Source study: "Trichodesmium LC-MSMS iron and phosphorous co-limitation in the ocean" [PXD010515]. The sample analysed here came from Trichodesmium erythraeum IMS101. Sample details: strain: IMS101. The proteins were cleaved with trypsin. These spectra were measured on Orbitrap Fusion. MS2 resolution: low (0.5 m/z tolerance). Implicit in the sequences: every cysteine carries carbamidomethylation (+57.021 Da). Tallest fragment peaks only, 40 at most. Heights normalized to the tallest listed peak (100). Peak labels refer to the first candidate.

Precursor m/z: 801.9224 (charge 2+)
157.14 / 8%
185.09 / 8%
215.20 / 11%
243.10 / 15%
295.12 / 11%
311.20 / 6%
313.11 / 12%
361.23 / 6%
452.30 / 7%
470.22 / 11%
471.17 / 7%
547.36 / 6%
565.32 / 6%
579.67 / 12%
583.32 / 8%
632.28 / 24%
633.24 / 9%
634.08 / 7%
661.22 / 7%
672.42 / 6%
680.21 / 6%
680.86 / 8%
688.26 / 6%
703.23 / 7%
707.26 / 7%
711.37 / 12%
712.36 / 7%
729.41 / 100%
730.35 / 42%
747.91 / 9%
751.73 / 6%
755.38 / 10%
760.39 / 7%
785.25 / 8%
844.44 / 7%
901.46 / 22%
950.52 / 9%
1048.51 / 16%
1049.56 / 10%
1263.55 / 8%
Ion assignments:
m/z 361.23: y3+
m/z 729.41: y7+
m/z 844.44: y8+
m/z 901.46: y9+
m/z 1048.51: y10+
m/z 1263.55: y12+
m/z 680.86: y13++
m/z 243.10: b2+
m/z 711.37: y7-H2O+
m/z 215.20: a2+
m/z 632.28: y6+ or y12++
m/z 730.35: y7+ isotope
m/z 1049.56: y10+ isotope
Suggested sequence: LEPSQFGDPGTLTLK (0.99)
Elemental formula: C72H115N17O24 | Calculated mass: 1601.8301 Da | Precursor mass error: +0.1 ppm | Bonds covered: 7 of 14 | Protein match: Glycosyltransferase (GlcNAc) (Tery_1934, Q113Y5) | Order taken from the database: L1-E2, S4-Q5, P9-L12, T13-K15